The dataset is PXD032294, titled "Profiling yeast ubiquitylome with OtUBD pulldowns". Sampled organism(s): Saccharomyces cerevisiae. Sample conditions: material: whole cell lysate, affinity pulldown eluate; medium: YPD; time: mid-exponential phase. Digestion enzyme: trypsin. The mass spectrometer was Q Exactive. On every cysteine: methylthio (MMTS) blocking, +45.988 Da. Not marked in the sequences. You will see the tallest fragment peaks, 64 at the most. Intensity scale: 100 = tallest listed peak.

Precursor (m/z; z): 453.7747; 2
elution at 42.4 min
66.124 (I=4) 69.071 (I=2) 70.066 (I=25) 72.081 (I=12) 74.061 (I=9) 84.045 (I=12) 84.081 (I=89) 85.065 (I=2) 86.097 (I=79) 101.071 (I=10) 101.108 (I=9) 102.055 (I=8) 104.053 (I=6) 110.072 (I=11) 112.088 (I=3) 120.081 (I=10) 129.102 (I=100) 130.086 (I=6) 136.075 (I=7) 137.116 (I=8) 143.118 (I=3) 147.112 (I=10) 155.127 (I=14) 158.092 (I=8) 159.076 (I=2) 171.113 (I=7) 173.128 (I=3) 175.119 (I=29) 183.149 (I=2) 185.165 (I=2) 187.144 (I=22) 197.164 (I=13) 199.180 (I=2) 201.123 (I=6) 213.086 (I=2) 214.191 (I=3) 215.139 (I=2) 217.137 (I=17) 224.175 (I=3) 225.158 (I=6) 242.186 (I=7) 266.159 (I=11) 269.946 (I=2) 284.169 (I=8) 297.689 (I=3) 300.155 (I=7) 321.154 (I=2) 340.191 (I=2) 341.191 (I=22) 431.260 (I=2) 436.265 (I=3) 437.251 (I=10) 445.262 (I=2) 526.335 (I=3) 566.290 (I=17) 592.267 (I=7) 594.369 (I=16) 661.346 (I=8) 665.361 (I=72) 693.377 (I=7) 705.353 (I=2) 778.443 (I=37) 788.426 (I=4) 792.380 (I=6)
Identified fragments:
72.081 imm(V)
84.045 imm(E-H2O)
84.081 imm(K-NH3)
86.097 imm(L/I)
101.108 a1
102.055 imm(E)
112.088 imm(R-NH3)
136.075 imm(Y)
158.092 y1-NH3
175.119 y1
214.191 a2
224.175 b2-H2O
225.158 b2-NH3
242.186 b2
321.154 y2-NH3
437.251 y3
445.262 p-NH3++
566.290 y4
665.361 y5
778.443 y6
Top candidate: KIVEVYR
Estimated probability: 99%
Competing matches: nothing close
PTMs: none; Elemental formula: C42H71N11O11; Calculated mass: 905.5335 Da; Mass error: +1.5 ppm; Cleavages seen: 5 of 6; Species: Saccharomyces cerevisiae; Stretches of unproven order: V5-Y6